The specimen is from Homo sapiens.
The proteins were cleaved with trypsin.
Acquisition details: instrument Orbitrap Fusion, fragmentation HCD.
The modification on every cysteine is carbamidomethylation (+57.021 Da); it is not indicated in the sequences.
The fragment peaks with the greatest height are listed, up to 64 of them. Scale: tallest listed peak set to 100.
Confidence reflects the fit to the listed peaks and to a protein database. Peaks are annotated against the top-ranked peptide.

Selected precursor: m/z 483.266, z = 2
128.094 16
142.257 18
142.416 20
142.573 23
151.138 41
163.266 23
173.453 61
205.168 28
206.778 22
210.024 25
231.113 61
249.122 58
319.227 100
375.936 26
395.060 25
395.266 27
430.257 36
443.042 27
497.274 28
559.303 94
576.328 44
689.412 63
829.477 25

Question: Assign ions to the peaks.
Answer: 151.14: y1; 319.23: y3; 576.33: y5; 689.41: y6; 430.26: y4-H2O; 559.30: y5-NH3; 249.12: a2

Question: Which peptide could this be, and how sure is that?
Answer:
#1 EFIQEPAK[Label:2H(4)] 99%

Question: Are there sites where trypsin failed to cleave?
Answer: None.

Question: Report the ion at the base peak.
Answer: m/z 319.227 is labelled y3, which refers to the last 3 residues (PAK), charge 1+.